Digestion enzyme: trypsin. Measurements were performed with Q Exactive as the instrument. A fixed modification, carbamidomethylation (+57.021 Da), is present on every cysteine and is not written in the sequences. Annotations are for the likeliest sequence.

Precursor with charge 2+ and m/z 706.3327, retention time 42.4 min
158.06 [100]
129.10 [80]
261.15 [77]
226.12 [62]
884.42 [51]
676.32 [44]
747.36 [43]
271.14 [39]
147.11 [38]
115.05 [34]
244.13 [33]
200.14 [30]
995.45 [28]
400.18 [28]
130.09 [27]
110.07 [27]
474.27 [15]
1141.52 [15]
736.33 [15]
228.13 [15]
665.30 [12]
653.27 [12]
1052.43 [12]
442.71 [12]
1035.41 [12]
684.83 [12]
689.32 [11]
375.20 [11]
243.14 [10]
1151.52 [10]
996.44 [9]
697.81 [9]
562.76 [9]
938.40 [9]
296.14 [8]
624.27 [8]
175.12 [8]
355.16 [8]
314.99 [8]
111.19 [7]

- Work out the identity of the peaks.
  {"147.11": "y_1 +K", "261.15": "y_2 +N", "474.27": "y_4 +NV", "676.32": "y_6 +SD", "747.36": "y_7 +A", "884.42": "y_8 +H", "442.71": "y_8 2+", "1141.52": "y_10 +EQ", "158.06": "b_1 +[Carbamyl]-N", "271.14": "b_2 +I", "400.18": "b_3 +E", "665.30": "b_5 +QH", "736.33": "b_6 +A", "938.40": "b_8 +SD", "1052.43": "b_9 +N", "1151.52": "b_10 +V", "129.10": "y_1-H2O", "130.09": "y_1-NH3", "244.13": "y_2-NH3", "995.45": "y_9-NH3", "562.76": "y_10-NH3 2+", "1035.41": "b_9-NH3", "624.27": "b_11-H2O 2+", "243.14": "a_2", "697.81": "precursor-NH3 2+", "296.14": "int(HAS)", "110.07": "H immonium"}

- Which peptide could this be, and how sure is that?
  [Carbamyl]-NIEQHASDNVNK
Match confidence: 0.90

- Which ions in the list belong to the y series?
  y1, y2, y4, y6, y7, y8 and y10.